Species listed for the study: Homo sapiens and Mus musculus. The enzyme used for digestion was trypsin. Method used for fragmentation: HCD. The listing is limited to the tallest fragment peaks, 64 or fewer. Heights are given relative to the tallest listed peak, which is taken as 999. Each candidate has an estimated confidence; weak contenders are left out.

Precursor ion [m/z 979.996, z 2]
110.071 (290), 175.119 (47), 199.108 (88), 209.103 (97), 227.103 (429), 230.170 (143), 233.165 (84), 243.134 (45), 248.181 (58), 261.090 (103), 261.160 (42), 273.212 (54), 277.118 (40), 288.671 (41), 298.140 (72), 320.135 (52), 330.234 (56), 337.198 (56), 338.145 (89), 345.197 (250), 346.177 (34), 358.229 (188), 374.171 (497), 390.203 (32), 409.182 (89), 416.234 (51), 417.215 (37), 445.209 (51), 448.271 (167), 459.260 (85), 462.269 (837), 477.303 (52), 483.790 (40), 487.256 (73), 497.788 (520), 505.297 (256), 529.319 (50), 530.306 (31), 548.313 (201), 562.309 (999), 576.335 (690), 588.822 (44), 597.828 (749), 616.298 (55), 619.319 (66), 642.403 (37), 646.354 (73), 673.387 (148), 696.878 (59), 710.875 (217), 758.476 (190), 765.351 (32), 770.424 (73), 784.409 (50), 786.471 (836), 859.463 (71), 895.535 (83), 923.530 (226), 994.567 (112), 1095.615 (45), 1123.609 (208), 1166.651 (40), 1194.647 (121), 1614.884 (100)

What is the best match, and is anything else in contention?
[+229.1629]-QFAPIHAEAPEFIEM (0.99)

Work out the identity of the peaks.
562.309 → b8²⁺
786.471 → b5
597.828 → b9²⁺
576.335 → b3
497.788 → b7²⁺
374.171 → y3-H2O
227.103 → int PE
110.071 → imm H
505.297 → b2
923.530 → b6
710.875 → b11²⁺
1123.609 → b8
758.476 → a5
358.229 → b1
673.387 → b4
230.170 → cleaved tag
1194.647 → b9
994.567 → b7
261.090 → y2-H2O
209.103 → int HA
338.145 → int HAE
409.182 → int HAEA
199.108 → int PE-CO
233.165 → int FI-CO
895.535 → a6
487.256 → int PEFI
646.354 → b10²⁺
298.140 → int EAP
619.319 → int PIHAEA
330.234 → a1
616.298 → int PEFIE
477.303 → a2
320.135 → int HAE-H2O
445.209 → int APEF
784.409 → b12²⁺
1095.615 → a8
243.134 → int IE
588.822 → b9-H2O²⁺
261.160 → int FI
1166.651 → a9
277.118 → int EF
390.203 → int EFI
765.351 → y6

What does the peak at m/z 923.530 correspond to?
m/z 923.530 represents b6, namely the first 6 residues (QFAPIH), charge 1+.

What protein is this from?
ATP synthase F(1) complex catalytic subunit beta, mitochondrial (Atp5f1b, P56480, Mus musculus), residues 162 to 176.